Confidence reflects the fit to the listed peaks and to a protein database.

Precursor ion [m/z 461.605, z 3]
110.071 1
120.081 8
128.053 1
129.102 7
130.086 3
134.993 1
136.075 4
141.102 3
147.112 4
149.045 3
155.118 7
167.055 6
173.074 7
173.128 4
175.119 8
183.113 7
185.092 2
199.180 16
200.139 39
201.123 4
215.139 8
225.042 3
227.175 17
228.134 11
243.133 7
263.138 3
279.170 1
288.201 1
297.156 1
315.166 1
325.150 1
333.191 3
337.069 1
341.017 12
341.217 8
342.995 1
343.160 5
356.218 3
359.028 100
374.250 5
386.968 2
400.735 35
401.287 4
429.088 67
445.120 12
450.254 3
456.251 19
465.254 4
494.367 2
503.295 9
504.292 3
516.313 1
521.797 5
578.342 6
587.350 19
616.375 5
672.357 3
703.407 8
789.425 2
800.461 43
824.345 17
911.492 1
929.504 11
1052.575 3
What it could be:
#1 NLLLEPSLEAKR (confidence 99%)
Chemical formula: C61H107N17O19
Calculated monoisotopic mass: 1381.7929 Da
Matched intensity: 36%
Bond coverage: 9 of 11
Organism: Homo sapiens
Precursor neutral mass: 1381.793 Da
Residues whose order the peaks leave open: N1-L2, A10-K11
Fragment annotation: y1 (175.119); a2 (200.139); b2 (228.134); b3 (341.217); int. LLE (356.218); y3 (374.250); y7^2 (400.735); y8-H2O^2 (456.251); y8^2 (465.254); y4 (503.295); y9^2 (521.797); y10^2 (578.342); y5 (616.375); y6 (703.407); y7 (800.461); y8-H2O (911.492); y8 (929.504)

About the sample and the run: Organism of origin: Homo sapiens. Proteins were proteolysed with trypsin. The fragments were produced by HCD.